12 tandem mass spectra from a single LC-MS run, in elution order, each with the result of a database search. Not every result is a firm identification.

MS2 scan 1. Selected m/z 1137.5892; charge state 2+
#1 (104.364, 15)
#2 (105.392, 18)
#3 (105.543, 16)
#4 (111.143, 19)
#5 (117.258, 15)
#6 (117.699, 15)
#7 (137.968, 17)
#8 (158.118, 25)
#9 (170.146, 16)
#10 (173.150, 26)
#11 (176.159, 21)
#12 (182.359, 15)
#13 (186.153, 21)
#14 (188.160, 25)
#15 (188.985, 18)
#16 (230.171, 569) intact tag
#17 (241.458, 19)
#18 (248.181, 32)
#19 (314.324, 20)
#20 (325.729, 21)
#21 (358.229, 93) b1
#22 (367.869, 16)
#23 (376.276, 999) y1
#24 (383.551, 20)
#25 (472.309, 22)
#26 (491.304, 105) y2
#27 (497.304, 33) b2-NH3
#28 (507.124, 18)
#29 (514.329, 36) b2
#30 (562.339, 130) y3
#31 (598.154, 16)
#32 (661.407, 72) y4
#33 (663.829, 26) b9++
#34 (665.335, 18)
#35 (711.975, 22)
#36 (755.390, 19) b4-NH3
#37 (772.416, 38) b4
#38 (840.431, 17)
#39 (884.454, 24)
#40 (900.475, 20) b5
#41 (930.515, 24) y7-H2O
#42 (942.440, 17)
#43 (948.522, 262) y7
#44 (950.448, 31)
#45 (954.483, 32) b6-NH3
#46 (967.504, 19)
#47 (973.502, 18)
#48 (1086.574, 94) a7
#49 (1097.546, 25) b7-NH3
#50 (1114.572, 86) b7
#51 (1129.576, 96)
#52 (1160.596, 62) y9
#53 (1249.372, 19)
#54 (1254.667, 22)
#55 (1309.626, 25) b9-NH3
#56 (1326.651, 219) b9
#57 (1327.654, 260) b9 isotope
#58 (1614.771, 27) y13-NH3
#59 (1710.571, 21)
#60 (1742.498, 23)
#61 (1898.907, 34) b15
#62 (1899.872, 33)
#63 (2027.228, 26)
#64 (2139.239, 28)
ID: [TMT6plex]-QREEQAE[Methyl]PDGTEVADK[TMT6plex] [good]

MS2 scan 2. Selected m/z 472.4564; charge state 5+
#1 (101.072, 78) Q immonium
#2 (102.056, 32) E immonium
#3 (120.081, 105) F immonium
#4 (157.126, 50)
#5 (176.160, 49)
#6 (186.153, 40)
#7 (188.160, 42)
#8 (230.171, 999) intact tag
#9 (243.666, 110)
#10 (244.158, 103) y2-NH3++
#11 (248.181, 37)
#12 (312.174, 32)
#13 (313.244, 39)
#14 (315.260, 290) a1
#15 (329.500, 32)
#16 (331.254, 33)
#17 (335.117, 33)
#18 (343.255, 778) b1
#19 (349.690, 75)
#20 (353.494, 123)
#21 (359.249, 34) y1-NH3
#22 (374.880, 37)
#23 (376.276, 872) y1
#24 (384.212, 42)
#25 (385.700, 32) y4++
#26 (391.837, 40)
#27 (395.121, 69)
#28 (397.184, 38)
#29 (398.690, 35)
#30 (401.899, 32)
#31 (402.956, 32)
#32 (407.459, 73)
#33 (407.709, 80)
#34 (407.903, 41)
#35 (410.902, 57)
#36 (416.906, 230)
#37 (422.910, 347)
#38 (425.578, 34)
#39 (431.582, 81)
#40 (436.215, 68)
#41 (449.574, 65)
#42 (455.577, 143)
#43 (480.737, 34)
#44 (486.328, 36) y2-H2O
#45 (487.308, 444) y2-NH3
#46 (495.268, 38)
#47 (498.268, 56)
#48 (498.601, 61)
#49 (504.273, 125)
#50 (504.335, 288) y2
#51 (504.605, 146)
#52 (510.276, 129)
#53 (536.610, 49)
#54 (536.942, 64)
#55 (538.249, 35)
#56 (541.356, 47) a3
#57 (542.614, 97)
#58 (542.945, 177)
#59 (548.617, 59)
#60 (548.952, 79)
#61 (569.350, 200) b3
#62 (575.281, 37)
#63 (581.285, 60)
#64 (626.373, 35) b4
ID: [TMT6plex]-IPEGEK[TMT6plex]VDFDDIQK[TMT6plex] with a calcium ion in place of two protons (+37.947 Da) (unlocalised) [tentative]

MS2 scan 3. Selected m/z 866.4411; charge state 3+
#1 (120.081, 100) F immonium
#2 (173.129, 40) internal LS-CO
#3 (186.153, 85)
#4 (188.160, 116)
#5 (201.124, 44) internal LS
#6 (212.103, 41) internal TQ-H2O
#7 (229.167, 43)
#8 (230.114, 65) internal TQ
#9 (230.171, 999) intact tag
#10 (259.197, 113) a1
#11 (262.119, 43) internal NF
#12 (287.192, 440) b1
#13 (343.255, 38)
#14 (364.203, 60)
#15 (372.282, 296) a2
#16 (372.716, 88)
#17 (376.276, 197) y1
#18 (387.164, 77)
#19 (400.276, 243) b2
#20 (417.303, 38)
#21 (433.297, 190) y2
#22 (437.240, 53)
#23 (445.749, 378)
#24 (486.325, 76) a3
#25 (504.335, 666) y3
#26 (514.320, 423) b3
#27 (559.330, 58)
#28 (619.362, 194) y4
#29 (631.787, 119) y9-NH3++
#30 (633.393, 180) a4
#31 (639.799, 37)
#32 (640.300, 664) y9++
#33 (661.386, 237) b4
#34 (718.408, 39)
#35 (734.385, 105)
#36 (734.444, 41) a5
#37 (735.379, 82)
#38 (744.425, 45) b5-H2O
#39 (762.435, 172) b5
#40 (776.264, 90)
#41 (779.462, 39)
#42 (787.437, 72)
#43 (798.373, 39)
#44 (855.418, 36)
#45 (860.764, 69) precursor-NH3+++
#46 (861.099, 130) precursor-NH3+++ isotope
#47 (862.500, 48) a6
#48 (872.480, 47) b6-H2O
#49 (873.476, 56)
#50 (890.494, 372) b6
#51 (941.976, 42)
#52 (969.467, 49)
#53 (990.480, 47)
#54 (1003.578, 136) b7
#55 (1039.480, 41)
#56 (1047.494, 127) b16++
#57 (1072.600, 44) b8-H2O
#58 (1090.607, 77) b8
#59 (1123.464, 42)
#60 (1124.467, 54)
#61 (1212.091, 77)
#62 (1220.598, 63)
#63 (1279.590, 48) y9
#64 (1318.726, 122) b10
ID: [TMT6plex]-GINFTQLSIDN[Deamidated]C[Carbamidomethyl]DRNDAGK[TMT6plex] [tentative] or [TMT6plex]-GINFTQLSIDNC[Carbamidomethyl]DRN[Deamidated]DAGK[TMT6plex] [speculative]
These differ only in where the modification sits.

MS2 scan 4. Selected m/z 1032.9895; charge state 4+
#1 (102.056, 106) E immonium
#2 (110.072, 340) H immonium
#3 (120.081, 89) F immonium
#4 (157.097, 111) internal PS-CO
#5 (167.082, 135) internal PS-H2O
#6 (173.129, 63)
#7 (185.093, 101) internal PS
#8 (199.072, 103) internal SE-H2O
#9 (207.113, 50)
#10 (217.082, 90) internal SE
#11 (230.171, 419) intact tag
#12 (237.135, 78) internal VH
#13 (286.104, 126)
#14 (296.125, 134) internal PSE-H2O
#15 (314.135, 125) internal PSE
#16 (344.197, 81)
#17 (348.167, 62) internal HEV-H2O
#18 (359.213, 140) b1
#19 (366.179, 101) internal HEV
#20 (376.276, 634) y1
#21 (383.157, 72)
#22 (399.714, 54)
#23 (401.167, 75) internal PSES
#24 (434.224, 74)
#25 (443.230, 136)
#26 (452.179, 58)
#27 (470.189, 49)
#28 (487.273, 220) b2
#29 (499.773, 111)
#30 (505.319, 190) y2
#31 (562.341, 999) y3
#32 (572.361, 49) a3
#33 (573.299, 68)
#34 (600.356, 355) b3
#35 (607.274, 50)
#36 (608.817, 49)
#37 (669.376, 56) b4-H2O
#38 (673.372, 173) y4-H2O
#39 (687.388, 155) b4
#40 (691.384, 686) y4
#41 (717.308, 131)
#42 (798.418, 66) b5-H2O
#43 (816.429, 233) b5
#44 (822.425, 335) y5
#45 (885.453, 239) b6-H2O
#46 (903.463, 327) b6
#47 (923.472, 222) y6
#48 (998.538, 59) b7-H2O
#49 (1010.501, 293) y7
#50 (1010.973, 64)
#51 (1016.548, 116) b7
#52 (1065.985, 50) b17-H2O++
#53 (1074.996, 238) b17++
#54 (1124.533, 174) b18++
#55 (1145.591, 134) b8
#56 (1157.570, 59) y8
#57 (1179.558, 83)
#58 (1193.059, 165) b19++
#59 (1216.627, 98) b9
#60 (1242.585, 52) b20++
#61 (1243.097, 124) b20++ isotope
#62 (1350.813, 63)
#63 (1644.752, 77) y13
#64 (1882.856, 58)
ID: [TMT6plex]-EQLSESIEASGEETYHEVHVPSESSFSTMEGEK[TMT6plex] isolated at M+1 [firm]

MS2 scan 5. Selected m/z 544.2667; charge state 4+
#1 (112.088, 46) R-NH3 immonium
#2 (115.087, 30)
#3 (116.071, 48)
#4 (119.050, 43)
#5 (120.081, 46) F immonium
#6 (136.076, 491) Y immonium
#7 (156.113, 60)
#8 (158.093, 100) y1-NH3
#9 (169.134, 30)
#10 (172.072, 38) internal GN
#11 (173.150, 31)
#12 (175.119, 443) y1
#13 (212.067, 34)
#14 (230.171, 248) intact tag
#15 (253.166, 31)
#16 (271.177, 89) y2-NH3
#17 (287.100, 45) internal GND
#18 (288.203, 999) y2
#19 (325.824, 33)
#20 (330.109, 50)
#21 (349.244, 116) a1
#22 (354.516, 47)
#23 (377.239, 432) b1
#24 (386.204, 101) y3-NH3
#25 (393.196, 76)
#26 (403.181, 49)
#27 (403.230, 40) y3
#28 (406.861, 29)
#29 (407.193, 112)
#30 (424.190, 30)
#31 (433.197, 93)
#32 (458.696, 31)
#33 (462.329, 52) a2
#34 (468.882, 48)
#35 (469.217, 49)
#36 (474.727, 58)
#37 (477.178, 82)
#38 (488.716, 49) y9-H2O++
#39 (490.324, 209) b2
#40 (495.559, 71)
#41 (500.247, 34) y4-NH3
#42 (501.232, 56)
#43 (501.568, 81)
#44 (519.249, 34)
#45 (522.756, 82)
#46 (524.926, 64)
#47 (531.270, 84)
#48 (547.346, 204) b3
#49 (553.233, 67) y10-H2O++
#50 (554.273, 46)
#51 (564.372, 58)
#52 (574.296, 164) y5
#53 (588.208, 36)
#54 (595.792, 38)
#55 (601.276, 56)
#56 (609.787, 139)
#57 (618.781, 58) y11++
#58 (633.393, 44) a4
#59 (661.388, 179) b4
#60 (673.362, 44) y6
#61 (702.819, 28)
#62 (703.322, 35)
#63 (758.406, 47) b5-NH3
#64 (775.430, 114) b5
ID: [TMT6plex]-FLGNNYLEEGPVGNDIR plus a calcium ion in place of two protons (+37.947 Da), site not determined [good]

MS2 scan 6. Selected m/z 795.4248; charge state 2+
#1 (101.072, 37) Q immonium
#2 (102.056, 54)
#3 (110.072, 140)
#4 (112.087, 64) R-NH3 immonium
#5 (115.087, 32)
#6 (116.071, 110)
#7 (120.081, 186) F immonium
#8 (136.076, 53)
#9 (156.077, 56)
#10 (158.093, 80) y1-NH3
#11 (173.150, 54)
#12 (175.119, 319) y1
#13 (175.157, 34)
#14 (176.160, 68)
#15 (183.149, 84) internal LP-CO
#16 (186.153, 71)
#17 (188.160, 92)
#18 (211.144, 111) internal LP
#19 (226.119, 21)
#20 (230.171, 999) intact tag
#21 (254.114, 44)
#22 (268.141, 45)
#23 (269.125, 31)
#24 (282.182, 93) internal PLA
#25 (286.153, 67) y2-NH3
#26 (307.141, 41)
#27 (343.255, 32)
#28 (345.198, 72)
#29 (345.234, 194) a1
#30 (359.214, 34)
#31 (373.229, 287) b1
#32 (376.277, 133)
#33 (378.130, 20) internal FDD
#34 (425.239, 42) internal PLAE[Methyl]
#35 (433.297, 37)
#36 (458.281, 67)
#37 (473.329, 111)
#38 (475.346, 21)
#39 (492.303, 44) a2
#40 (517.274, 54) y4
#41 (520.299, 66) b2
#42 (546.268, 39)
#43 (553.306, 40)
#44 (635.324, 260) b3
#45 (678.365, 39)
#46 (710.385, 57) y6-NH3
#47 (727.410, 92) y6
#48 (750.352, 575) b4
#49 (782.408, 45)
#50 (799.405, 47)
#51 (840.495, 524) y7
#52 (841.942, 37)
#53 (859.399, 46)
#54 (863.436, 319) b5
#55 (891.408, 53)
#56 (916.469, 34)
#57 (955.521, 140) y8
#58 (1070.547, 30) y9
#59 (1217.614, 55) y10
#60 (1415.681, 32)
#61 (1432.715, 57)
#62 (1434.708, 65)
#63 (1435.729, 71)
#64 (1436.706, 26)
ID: [TMT6plex]-E[Methyl]FDDLPLAE[Methyl]QR [good]

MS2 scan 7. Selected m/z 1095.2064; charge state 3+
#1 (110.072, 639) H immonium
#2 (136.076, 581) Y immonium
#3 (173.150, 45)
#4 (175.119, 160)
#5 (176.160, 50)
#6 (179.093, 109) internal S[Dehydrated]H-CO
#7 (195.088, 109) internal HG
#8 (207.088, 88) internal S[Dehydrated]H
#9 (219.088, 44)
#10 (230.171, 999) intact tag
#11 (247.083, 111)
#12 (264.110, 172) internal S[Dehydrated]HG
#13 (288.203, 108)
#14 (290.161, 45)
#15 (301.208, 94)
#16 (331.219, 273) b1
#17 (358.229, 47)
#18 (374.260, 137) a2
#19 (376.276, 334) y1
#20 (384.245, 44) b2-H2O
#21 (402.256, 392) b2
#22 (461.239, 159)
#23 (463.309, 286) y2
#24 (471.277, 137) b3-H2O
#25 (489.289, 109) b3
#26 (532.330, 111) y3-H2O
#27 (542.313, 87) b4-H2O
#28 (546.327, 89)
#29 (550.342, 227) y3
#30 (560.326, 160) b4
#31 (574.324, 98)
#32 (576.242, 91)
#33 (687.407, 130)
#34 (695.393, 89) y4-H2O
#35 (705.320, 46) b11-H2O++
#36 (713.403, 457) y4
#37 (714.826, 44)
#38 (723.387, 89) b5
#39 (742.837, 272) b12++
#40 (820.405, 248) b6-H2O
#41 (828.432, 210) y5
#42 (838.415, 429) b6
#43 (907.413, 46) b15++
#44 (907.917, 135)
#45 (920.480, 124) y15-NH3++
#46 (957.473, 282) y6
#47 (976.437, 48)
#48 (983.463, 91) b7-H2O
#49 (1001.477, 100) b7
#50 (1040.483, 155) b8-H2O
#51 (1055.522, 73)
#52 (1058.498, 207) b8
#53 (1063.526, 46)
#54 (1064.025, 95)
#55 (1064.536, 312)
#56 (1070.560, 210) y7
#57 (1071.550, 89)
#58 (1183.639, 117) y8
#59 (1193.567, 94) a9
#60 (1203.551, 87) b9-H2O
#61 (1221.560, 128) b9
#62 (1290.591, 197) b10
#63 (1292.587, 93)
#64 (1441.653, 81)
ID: [TMT6plex]-TASAYDYGYS[Dehydrated]HGLTDSSLLLEDYSSK[TMT6plex] [good]

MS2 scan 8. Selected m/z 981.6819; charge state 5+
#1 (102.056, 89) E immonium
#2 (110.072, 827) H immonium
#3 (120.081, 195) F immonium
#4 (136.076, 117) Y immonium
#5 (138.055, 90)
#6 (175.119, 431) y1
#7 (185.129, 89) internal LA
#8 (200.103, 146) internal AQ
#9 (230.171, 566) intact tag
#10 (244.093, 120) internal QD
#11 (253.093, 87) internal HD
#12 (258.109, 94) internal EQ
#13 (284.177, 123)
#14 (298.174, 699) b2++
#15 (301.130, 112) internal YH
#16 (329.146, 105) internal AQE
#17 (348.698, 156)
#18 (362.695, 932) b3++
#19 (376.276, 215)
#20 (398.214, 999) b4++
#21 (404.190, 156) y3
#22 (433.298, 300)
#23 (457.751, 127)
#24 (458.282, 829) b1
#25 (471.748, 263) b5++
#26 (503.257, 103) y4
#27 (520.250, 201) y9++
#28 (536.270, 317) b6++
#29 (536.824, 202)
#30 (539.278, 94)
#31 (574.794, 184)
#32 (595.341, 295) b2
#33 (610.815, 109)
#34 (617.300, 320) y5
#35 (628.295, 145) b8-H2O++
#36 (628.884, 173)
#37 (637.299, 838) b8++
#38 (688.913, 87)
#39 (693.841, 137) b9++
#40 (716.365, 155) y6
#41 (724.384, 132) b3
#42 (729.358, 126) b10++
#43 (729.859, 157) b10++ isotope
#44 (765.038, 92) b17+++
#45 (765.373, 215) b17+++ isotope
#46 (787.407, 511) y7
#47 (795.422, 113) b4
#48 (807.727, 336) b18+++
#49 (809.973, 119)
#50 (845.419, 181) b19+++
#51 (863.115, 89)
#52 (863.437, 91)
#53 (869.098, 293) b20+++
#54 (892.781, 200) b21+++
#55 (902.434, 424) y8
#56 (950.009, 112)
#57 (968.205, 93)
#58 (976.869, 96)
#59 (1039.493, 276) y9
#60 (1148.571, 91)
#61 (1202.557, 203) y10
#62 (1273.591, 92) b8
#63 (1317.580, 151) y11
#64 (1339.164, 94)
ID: [TMT6plex]-K[Succinyl]HEAFESDLAAHQDRVEQIAAIAQELNELDYHDAVNVNDR isolated at M+1 [fair] or [TMT6plex]-K[Succinyl]HEAFESDLAAHQ[Deamidated]DRVEQIAAIAQELNELDYHDAVNVNDR [speculative] or [TMT6plex]-K[Succinyl]HEAFESDLAAHQDRVEQ[Deamidated]IAAIAQELNELDYHDAVNVNDR [speculative] or [TMT6plex]-K[Succinyl]HEAFESDLAAHQDRVEQIAAIAQELN[Deamidated]ELDYHDAVNVNDR [speculative]
The extra dalton could be deamidation or an isotope peak.

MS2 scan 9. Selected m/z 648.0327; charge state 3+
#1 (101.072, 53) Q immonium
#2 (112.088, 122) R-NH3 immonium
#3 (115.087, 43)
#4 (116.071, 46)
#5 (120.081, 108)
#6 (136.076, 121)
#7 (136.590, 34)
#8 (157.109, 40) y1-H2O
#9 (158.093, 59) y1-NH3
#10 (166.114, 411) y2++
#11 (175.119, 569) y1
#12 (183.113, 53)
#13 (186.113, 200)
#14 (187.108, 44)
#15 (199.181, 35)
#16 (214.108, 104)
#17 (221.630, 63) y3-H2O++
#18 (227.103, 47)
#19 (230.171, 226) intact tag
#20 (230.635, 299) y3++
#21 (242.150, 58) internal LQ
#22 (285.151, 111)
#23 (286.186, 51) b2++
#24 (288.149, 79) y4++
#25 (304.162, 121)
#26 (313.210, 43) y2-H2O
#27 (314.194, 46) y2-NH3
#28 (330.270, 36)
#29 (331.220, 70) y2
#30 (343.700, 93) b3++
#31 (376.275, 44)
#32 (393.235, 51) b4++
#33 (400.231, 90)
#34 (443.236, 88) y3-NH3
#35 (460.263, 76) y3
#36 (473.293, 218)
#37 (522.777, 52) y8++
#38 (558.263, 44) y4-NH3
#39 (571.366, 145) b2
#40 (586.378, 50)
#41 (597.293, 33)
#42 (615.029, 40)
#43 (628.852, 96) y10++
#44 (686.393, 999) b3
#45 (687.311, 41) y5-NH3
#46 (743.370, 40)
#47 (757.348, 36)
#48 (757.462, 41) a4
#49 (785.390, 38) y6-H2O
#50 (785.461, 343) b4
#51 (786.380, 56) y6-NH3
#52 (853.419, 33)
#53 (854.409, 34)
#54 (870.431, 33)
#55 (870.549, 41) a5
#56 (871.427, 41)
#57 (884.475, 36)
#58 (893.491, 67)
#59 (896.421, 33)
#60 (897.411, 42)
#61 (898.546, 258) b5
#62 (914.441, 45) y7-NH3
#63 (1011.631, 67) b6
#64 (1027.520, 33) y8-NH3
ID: [TMT6plex]-LK[Succinyl]DVLLQVEDERR [good]

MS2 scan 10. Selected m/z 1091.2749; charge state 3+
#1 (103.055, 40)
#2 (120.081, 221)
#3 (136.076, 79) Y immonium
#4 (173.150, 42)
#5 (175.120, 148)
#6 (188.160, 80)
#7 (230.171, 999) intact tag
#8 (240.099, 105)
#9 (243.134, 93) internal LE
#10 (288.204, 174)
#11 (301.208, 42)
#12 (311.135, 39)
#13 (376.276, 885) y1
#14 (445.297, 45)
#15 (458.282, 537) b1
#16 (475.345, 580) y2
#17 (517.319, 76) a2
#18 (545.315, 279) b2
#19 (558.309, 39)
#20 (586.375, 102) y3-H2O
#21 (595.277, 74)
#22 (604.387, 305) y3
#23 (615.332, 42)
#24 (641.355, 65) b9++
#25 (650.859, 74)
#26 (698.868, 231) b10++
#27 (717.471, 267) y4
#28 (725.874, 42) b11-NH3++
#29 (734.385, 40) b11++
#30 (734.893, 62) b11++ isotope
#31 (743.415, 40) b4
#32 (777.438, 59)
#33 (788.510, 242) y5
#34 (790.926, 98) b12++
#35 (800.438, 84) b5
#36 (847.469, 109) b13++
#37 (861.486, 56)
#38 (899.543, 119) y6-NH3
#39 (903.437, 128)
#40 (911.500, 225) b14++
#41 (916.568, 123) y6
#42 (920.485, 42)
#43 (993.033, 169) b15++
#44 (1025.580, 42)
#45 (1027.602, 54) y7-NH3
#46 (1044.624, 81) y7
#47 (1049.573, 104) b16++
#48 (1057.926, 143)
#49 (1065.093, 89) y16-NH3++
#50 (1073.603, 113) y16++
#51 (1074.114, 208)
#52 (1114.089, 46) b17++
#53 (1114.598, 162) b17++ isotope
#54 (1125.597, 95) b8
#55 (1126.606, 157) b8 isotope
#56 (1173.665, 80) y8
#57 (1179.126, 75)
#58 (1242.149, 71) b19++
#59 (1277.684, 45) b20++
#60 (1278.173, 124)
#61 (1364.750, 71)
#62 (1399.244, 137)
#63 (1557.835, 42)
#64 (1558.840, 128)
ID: [TMT6plex]-K[Succinyl]SPTGPLDRDALLQYLEQQALEVK[TMT6plex] isolated at M+1 [good]

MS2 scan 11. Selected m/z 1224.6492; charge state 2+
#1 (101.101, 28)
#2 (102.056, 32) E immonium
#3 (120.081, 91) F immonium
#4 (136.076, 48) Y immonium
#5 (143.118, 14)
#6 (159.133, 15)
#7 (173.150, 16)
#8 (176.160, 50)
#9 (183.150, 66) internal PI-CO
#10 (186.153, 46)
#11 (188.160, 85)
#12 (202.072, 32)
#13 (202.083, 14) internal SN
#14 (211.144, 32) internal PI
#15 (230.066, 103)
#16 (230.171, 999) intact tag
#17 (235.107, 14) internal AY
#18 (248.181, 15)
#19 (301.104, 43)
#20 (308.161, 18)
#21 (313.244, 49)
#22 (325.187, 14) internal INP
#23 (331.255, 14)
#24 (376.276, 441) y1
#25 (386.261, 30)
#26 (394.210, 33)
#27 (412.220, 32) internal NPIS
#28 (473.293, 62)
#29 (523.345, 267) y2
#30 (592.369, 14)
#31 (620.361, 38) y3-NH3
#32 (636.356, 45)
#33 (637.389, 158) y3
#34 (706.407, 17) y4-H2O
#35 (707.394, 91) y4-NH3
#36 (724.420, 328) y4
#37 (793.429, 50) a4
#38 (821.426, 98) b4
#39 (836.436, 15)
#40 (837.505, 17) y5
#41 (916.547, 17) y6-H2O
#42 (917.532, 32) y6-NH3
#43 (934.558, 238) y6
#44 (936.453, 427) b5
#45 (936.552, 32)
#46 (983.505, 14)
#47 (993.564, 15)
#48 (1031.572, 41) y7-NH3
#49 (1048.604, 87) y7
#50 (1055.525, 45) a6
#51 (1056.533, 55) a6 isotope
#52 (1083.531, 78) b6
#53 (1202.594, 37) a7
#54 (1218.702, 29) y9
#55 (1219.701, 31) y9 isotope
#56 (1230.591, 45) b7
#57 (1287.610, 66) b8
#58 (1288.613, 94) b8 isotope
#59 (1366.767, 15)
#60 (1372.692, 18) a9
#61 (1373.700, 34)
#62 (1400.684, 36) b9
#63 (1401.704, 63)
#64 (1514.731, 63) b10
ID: [TMT6plex]-EAYK[Succinyl]DFFGINPISNFK[TMT6plex] [good]

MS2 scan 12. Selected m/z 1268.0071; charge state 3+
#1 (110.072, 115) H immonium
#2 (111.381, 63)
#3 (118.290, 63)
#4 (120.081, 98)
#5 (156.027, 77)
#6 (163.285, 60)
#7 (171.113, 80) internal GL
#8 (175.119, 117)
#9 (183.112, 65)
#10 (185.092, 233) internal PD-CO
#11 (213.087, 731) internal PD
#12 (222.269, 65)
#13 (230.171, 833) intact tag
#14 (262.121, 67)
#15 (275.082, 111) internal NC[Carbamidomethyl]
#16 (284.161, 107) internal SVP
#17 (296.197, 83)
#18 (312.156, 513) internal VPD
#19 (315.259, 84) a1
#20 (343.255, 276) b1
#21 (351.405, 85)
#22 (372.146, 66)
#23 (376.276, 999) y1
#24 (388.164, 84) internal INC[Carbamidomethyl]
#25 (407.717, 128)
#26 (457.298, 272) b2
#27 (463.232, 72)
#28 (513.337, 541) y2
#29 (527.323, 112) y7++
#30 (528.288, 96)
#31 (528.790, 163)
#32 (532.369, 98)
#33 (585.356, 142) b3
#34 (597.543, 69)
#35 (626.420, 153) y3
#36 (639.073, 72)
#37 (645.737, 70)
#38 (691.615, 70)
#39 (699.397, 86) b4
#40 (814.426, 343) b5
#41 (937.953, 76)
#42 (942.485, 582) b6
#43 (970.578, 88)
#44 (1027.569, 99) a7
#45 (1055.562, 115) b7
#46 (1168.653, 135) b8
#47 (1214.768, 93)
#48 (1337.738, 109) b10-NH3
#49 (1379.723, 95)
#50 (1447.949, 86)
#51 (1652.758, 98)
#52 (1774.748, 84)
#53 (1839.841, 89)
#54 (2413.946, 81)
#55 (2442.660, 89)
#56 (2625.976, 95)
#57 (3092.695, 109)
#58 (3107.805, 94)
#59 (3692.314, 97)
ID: [TMT6plex]-LNQNDQLLSVPDVINC[Carbamidomethyl]LTTTYDGLEQLHK[TMT6plex] isolated at M+2 [good]

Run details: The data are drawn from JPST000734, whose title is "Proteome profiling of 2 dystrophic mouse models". The sample was obtained from Mus musculus. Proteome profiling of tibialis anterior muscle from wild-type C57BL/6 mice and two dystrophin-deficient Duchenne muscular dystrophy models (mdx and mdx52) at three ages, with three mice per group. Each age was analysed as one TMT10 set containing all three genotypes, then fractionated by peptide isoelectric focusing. Experimental condition: strain: C57BL/6 background; material: tibialis anterior muscle; health: mixed: healthy and Duchenne muscular dystrophy models; time: 80 weeks of age; multiplexed genotypes: wild type, mdx, mdx52 (3 mice each); fraction: IEF fraction 27. The peptides come from proteins digested with trypsin. Instrument used: Q Exactive. Fragmentation used: HCD.